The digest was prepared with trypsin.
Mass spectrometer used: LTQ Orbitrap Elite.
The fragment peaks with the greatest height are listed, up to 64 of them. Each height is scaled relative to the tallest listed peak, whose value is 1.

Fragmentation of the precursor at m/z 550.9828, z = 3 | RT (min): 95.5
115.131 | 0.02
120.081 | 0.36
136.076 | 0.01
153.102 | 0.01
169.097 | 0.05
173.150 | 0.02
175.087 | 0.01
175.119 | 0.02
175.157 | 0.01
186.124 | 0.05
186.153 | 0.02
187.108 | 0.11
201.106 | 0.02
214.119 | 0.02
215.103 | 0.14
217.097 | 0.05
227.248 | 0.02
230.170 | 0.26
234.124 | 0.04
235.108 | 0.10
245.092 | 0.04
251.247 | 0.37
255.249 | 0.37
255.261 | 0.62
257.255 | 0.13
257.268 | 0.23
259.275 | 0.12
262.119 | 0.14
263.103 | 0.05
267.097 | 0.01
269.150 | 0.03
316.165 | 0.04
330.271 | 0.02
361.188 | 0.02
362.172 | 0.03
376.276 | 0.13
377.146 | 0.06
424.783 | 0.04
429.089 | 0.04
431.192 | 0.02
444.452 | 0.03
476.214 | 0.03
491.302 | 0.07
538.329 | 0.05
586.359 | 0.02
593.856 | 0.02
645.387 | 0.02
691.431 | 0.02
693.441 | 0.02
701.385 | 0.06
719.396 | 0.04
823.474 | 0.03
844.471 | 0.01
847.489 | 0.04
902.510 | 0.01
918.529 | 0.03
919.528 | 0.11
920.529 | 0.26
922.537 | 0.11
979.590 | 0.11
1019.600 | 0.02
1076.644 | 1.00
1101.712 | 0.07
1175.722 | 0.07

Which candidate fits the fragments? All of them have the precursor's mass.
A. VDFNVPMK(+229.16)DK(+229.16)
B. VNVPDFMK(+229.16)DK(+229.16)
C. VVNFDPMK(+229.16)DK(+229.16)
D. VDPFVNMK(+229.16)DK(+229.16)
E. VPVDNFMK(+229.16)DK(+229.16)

A fits best. Matched fragment ions of the b and y series: 9 for A, 5 for B, 5 for C, 5 for D and 4 for E.

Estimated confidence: 99%
What each peak is: 376.276 y1 +K(+229.16); 491.302 y2 +D; 424.783 y3 2+ +K(+229.16); 1076.644 y5 +PM; 1175.722 y6 +V; 645.387 y7 2+ +N; 215.103 b2 +VD; 362.172 b3 +F; 476.214 b4 +N; 187.108 a2; 361.188 internal-FNV; 377.146 internal-DFN; 586.359 internal-PMK(+229.16); 701.385 internal-PMK(+229.16)D; 120.081 immonium F; 230.170 intact tag